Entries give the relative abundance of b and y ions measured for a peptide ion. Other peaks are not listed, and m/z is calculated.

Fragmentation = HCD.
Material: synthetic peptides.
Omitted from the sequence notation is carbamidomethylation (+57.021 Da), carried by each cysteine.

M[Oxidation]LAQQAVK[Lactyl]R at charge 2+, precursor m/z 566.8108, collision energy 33
175.12|18 y1+,
261.13|48 b2+,
332.16|31 b3+,
375.24|16 y2+,
401.23|1 y6++,
436.75|1 y7++,
460.22|4 b4+,
474.30|16 y3+,
545.34|37 y4+,
588.28|2 b5+,
659.32|1 b6+,
673.40|44 y5+,
758.39|1 b7+,
801.46|68 y6+,
872.49|100 y7+,
985.58|11 y8+

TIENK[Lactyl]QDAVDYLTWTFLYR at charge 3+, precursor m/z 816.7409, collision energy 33
175.12|99 y1+,
215.14|79 b2+,
338.18|27 y2+,
598.33|45 y4+,
699.38|60 y5+,
774.40|30 y12++,
885.46|49 y6+,
986.51|100 y7+,
1377.68|29 y10+

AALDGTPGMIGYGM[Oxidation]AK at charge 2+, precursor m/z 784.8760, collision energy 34
143.08|26 b2+,
147.11|32 y1+,
256.17|12 b3+,
642.29|40 y6+,
749.36|17 y15++,
886.42|13 y8+,
943.44|21 y9+,
1040.49|100 y10+,
1313.59|16 y13+